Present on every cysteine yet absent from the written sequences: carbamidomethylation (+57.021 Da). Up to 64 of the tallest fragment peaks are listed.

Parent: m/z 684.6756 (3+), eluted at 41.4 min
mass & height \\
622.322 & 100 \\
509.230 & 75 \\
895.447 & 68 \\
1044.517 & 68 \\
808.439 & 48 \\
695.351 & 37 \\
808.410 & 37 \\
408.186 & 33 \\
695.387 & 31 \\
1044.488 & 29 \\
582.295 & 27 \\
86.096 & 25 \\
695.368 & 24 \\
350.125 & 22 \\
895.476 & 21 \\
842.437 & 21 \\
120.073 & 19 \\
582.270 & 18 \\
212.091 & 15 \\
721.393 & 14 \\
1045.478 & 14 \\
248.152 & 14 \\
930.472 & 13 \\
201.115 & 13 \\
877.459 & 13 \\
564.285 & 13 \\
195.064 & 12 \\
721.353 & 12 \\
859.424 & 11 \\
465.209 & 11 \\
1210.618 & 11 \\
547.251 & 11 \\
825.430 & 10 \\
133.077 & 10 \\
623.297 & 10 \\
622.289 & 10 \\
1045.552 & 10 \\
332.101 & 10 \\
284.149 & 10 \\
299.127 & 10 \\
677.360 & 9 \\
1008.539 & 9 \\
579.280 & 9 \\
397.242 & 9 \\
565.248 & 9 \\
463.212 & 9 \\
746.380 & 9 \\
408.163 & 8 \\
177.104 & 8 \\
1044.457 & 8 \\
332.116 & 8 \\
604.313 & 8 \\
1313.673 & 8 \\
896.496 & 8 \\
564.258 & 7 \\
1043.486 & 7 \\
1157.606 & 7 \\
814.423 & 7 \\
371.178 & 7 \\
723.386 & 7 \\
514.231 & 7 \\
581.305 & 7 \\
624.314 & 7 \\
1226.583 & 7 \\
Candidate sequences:
1. NPSPSVIFSDLSSVLTCTK (firm)
Modified residues: only the fixed ones
Elemental formula: C89H146N22O31S
Monoisotopic mass: 2051.0245 Da
Share of listed intensity explained: 49%
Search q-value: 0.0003
Order taken from the database: N1-S3, P4-V6, S9-D10, C17-K19
Fragment ions: 622.322 is y5, 509.230 is y4, 895.447 is y8, 808.410 is y7, 408.186 is y3, 1044.488 is b10, 582.295 is b6, 86.096 is imm L/I, 695.368 is b7, 842.437 is b8, 721.393 is y6, 877.459 is y16^2, 564.285 is b6-H2O, 465.209 is b5-H2O, 1210.618 is y11, 825.430 is b8-NH3, 677.360 is b7-H2O, 1008.539 is y9, 397.242 is PSVI internal, 604.313 is y5-H2O, 1157.606 is b11, 1226.583 is b12-H2O

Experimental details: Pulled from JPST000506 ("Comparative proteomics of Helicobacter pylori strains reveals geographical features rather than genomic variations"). Experimental condition: organism: Helicobacter pylori. The protein sample was treated with trypsin for digestion.